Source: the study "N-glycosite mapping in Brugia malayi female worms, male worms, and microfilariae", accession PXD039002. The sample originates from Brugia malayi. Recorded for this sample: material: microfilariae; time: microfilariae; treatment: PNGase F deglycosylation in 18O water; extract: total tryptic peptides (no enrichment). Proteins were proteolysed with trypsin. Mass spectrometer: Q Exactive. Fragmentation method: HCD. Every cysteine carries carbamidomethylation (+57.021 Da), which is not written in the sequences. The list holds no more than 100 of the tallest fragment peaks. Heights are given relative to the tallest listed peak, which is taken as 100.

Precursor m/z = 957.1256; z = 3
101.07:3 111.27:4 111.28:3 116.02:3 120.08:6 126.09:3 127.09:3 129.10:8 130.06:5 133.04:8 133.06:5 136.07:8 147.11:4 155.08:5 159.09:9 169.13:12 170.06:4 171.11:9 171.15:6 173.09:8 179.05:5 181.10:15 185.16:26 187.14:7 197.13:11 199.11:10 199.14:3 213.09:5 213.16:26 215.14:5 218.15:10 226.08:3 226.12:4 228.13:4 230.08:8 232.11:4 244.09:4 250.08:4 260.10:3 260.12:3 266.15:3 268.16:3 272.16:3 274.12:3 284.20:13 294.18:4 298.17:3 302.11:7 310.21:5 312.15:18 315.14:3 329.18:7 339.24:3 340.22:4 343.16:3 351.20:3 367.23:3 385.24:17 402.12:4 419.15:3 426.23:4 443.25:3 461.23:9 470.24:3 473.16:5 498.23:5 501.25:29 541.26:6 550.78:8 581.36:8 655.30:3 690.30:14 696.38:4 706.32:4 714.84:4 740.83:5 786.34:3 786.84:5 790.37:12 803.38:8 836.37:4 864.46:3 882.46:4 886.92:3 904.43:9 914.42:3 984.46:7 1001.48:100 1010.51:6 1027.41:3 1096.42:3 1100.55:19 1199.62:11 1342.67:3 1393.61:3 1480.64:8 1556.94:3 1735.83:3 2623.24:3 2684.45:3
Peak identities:
147.11,y(1) +K
218.15,y(2) +A
461.23,y(4) +NE
690.30,y(6) +ND
803.38,y(7) +I
904.43,y(8) +T
1001.48,y(9) +P
501.25,y(9)^2+
1100.55,y(10) +V
550.78,y(10)^2+
1199.62,y(11) +V
213.16,b(2) +LV
284.20,b(3) +A
385.24,b(4) +T
581.36,b(6) +PV
696.38,b(7) +D
882.46,b(8) +W
1010.51,b(9) +Q
129.10,y(1)-18
329.18,y(3)-18
984.46,y(9)-17
836.37,y(15)-17^2+
367.23,b(4)-18
864.46,b(8)-18
185.16,a(2)
155.08,internal-AT-18
169.13,internal-PV-28
171.11,internal-VA
171.15,internal-VV-28
173.09,internal-AT
181.10,internal-TP-18
187.14,internal-TI-28
197.13,internal-PV
199.11,internal-TP
199.14,internal-VV
215.14,internal-TI
226.08,internal-NE-18
228.13,internal-IN
230.08,internal-ND
232.11,internal-CV-28
244.09,internal-NE
260.10,internal-CV
272.16,internal-VAT
274.12,internal-DW-28
298.17,internal-TPV
302.11,internal-DW
312.15,internal-PVD
315.14,internal-WQ
343.16,internal-IND
402.12,internal-NGDD
426.23,internal-PTIN
473.16,internal-NDNE
498.23,internal-PVDW
541.26,internal-PTIND
655.30,internal-PTINDN
101.07,immonium Q
133.04,immonium C(cam)
159.09,immonium W
Peptide call: LVATPVDWQNGDDCVVVPTINDNEAK (99%)
PTMs: only the fixed ones | Elemental formula: C123H193N33O44S | Theoretical neutral mass: 2868.3600 Da | Precursor error: -1.7 ppm | Matched intensity: 77% | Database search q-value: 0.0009 | Neutral mass: 2868.355 Da